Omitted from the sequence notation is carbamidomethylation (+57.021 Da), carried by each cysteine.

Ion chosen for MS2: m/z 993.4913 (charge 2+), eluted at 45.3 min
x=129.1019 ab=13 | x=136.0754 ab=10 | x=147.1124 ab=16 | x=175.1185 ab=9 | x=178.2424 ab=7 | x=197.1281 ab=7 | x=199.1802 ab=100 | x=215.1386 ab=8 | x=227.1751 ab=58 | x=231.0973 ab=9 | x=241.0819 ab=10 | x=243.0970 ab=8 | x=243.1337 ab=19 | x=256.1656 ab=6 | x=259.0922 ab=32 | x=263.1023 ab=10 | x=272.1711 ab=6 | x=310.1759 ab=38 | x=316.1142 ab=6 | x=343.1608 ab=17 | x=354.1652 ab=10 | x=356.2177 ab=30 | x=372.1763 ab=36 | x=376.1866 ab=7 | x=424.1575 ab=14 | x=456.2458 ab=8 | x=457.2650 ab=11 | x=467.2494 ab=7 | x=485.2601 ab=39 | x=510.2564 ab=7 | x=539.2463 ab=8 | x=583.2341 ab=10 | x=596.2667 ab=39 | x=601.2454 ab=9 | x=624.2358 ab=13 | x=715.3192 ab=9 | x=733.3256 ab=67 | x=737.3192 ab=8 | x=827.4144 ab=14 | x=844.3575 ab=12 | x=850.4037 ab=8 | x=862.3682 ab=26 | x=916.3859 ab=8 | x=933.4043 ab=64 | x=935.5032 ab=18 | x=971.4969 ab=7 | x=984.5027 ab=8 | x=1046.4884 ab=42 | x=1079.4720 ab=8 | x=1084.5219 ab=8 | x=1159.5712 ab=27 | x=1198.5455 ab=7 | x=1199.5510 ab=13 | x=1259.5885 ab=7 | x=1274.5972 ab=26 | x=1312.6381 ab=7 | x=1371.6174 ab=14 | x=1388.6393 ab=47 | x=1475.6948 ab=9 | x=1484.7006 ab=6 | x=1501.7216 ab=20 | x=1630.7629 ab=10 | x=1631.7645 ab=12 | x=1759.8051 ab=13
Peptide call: LIEELNDLLAEHGNDYK
Probability correct: 99%
Mods: none
Mass error: -3.1 ppm
Cleavages seen: 14 of 16
Source protein: Pyrophosphate--fructose 6-phosphate 1-phosphotransferase (pfp, A0A2M8TLD3)
Taxon: Prevotella intermedia
Observed mass: 1984.968 Da
Residues whose order the peaks leave open: N14-D15
Assigned peaks: 129.10 = y1-H2O, 136.08 = imm. Y, 147.11 = y1, 199.18 = a2, 215.14 = int. IE-CO, 227.18 = b2, 231.10 = int. EE-CO, 241.08 = int. EE-H2O, 243.13 = int. IE, 259.09 = int. EE, 310.18 = y2, 343.16 = int. LND, 354.17 = int. IEE-H2O, 356.22 = b3, 372.18 = int. IEE, 424.16 = int. HGND, 456.25 = int. LNDL, 457.27 = a4, 467.25 = b4-H2O, 485.26 = b4, 539.25 = y4, 596.27 = y5, 715.32 = y6-H2O, 733.33 = y6, 827.41 = b7, 844.36 = y7-H2O, 862.37 = y7, 916.39 = y8-NH3, 933.40 = y8, 1046.49 = y9, 1159.57 = y10, 1274.60 = y11, 1371.62 = y12-NH3, 1388.64 = y12, 1484.70 = y13-NH3, 1501.72 = y13, 1630.76 = y14, 1631.76 = y14 13C, 1759.81 = y15

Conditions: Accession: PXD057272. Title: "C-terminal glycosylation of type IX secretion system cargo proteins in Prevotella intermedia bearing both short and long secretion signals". This sample is of Prevotella intermedia ATCC 25611 = DSM 20706 origin. Experimental condition: strain: ATCC 25611; medium: brain-heart infusion and tryptic soy broth with hemin, vitamin K and cysteine; time: 24 h growth. Digestion of the proteins employed trypsin. The measurements were made on Orbitrap Fusion Lumos.